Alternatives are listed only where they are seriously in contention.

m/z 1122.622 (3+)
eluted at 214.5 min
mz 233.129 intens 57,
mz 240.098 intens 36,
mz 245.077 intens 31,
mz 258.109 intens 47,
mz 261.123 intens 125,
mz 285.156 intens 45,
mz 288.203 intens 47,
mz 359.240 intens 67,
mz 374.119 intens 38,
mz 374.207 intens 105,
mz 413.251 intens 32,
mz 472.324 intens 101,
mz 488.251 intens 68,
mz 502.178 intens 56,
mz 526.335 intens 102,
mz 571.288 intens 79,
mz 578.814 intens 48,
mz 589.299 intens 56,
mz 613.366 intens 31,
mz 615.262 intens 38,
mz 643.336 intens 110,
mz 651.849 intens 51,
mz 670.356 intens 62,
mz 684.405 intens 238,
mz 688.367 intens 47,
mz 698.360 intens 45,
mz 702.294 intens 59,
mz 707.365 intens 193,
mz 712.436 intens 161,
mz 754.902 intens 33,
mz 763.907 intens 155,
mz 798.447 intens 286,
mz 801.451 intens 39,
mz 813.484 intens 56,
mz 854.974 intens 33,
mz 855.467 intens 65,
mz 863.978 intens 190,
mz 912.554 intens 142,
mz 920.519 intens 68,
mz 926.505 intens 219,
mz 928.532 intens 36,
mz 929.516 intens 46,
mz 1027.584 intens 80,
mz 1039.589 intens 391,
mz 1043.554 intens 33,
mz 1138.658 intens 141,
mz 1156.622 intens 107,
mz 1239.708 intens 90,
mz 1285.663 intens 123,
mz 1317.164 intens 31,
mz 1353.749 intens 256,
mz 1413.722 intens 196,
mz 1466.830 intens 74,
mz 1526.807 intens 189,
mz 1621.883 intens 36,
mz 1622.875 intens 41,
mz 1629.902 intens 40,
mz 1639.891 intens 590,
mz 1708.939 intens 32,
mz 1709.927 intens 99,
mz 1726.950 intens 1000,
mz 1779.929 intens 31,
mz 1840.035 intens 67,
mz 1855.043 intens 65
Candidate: KGQVLSVTVDEEQIIPYINTVLQNPDLALR, 0.90
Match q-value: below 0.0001
Measured neutral mass: 3364.844 Da
Order not shown by the fragments: K1-V4, P25-D26, L29-R30
Fragment ions:
mz,ion
288.203,y2
359.240,y3
472.324,y4
684.405,y6
798.447,y7
926.505,y8
1039.589,y9
1138.658,y10
1239.708,y11
1353.749,y12
1466.830,y13
1629.902,y14
1726.950,y15
863.978,y15^2
1840.035,y16
920.519,y16^2
413.251,b4
526.335,b5
613.366,b6
712.436,b7
813.484,b8
912.554,b9
1027.584,b10
1156.622,b11
578.814,b11^2
1285.663,b12
643.336,b12^2
1413.722,b13
707.365,b13^2
1526.807,b14
763.907,b14^2
1639.891,b15
1708.939,y15-H2O
1709.927,y15-NH3
854.974,y15-H2O^2
855.467,y15-NH3^2
698.360,b13-H2O^2
754.902,b14-H2O^2
1621.883,b15-H2O
1622.875,b15-NH3
233.129,internal PY-CO
240.098,internal EQ-H2O
245.077,internal DE
258.109,internal EQ
261.123,internal PY
285.156,internal GQV
374.119,internal DEE
374.207,internal IPY
488.251,internal PYIN
502.178,internal DEEQ
589.299,internal PYINT
688.367,internal PYINTV

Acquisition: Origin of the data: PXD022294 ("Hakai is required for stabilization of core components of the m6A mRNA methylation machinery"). Source species: Drosophila melanogaster. Conditions of this sample: strain: S2R+; material: cells; genotype: control knockdown (lacZ dsRNA). Enzyme used for proteolysis: trypsin. Fragmentation: HCD; instrument: Q Exactive Plus.